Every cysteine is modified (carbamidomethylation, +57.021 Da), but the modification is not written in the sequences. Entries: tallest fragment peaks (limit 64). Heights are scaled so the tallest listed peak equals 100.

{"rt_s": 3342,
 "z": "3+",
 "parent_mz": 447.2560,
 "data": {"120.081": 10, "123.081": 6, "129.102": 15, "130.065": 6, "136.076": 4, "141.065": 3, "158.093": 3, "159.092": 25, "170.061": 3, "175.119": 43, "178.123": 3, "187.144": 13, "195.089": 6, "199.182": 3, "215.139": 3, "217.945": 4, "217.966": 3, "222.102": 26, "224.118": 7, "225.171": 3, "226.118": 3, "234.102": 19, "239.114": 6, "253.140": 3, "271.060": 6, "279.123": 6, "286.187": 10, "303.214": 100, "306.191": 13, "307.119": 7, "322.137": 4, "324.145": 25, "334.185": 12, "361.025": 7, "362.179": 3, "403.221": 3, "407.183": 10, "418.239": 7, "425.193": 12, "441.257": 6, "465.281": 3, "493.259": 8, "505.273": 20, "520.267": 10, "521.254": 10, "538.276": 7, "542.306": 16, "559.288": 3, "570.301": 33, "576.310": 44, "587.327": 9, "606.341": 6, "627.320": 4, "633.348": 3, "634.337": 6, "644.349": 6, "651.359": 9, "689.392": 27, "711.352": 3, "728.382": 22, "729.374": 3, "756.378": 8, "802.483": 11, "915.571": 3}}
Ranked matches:
1) WHTIILASDKR	0.99
Modifications: none; Chemical formula: C61H98N18O16; Theoretical neutral mass: 1338.7408 Da; Intensity explained: 55%; Cleavages seen: 9 of 10; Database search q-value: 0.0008; Neutral mass: 1338.746 Da; Residues whose order the peaks leave open: W1-H2
Peak labels: y1-NH3 at 158.093 | immonium W at 159.092 | y1 at 175.119 | internal-TI-CO at 187.144 | internal-TI at 215.139 | internal-HT at 239.114 | y4^2+ at 253.140 | y2-NH3 at 286.187 | y2 at 303.214 | b2 at 324.145 | b3-H2O at 407.183 | y3 at 418.239 | b3 at 425.193 | internal-HTII at 465.281 | y4 at 505.273 | b4-H2O at 520.267 | b4 at 538.276 | y5-NH3 at 559.288 | y5 at 576.310 | b5-H2O at 633.348 | b5 at 651.359 | y6 at 689.392 | y7 at 802.483 | y8 at 915.571

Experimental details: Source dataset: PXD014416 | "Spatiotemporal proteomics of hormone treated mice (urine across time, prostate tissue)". This one is from Mus musculus. Proteins were cut into peptides with trypsin. The instrument in this experiment was Q Exactive; ions were fragmented by HCD.